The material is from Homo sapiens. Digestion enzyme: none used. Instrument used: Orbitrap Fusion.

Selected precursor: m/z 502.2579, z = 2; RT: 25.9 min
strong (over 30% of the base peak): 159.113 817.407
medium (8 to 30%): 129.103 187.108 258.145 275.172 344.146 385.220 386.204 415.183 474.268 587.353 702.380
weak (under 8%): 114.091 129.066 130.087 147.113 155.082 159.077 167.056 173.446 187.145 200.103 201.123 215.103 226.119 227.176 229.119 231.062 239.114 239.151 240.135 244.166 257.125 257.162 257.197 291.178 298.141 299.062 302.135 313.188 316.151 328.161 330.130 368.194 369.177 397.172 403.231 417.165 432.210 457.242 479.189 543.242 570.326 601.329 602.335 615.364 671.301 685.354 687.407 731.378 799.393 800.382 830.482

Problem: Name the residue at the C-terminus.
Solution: It is lysine (K).

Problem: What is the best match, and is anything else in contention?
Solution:
- SVDDLAQQK: 99%

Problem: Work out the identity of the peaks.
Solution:
- 129.103: y1-H2O
- 130.087: y1-NH3
- 147.113: y1
- 159.113: a2
- 187.108: b2
- 200.103: int(AQ)
- 201.123: int(DL-CO)
- 215.103: int(VD)
- 229.119: int(DL)
- 231.062: int(DD)
- 257.125: int(QQ)
- 257.162: y2-H2O
- 258.145: y2-NH3
- 275.172: y2
- 302.135: b3
- 313.188: int(LAQ)
- 328.161: int(AQQ)
- 330.130: int(VDD)
- 344.146: int(DDL)
- 385.220: y3-H2O
- 386.204: y3-NH3
- 403.231: y3
- 415.183: int(DDLA)
- 417.165: b4
- 457.242: y4-NH3
- 474.268: y4
- 570.326: y5-NH3
- 587.353: y5
- 685.354: y6-NH3
- 702.380: y6
- 799.393: y7-H2O
- 800.382: y7-NH3
- 817.407: y7

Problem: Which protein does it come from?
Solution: U4/U6.U5 tri-snRNP-associated protein 1 (SART1, O43290), residues 321 to 329.

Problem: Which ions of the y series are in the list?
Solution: y1, y2, y3, y4, y5, y6 and y7.